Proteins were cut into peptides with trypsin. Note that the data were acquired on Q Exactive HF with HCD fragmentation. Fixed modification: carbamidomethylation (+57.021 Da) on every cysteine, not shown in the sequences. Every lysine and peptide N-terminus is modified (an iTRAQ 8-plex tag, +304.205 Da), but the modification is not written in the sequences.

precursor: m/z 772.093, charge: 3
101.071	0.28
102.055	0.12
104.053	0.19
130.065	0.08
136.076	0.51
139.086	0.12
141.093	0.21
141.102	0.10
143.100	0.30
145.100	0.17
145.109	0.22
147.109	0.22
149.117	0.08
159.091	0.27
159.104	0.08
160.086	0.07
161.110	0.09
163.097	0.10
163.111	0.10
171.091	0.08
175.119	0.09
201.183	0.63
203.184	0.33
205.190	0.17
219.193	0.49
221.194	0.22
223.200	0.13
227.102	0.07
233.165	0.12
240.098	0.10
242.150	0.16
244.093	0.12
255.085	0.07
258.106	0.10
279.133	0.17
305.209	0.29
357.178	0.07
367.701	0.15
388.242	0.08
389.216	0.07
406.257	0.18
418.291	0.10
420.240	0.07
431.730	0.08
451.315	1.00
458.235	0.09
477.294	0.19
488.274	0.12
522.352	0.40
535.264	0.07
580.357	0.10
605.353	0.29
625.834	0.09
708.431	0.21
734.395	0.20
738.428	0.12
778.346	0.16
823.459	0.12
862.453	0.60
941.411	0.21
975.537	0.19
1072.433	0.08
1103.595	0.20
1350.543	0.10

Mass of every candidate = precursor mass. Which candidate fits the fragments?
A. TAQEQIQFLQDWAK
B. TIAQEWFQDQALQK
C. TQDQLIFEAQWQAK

A. b and y ions with a match: 11 for A, 3 for B and 3 for C.

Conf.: very high
Fragment annotation:
101.071,immonium Q
102.055,immonium E
159.091,immonium W
305.209,whole tag
389.216,IQF internal
406.257,b(1)
451.315,y(1)
477.294,b(2)
522.352,y(2)
605.353,b(3)
708.431,y(3)
734.395,b(4)
823.459,y(4)
862.453,b(5)
975.537,b(6)
1103.595,b(7)